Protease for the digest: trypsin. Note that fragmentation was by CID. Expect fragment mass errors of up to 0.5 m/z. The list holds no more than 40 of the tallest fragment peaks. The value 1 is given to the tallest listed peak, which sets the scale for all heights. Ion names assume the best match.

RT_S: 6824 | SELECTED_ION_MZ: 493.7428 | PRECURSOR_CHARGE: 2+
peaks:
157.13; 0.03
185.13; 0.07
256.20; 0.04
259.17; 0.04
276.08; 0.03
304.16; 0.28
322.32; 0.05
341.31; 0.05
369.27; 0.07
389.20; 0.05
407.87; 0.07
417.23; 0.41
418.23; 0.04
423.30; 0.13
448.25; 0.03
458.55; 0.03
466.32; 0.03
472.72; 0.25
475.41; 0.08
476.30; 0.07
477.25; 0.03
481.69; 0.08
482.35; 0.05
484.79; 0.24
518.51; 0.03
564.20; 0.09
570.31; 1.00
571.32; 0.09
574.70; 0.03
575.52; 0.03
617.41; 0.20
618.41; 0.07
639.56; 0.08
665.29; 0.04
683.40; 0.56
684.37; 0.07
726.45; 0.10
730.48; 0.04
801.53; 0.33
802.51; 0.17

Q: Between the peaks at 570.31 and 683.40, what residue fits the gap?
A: The residue matching the gap of 113.09 is leucine or isoleucine (L/I), residue mass 113.08.

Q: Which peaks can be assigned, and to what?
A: 157.13 is y1-H2O, 276.08 is a3, 304.16 is b3, 322.32 is y2, 389.20 is a4, 407.87 is y6 2+, 417.23 is b4, 418.23 is b4 13C, 423.30 is y3, 484.79 is parent-H2O 2+, 564.20 is b5, 570.31 is y4, 571.32 is y4 13C, 665.29 is b6, 683.40 is y5, 684.37 is y5 13C

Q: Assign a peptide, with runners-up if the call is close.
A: DGMIFTFR 99%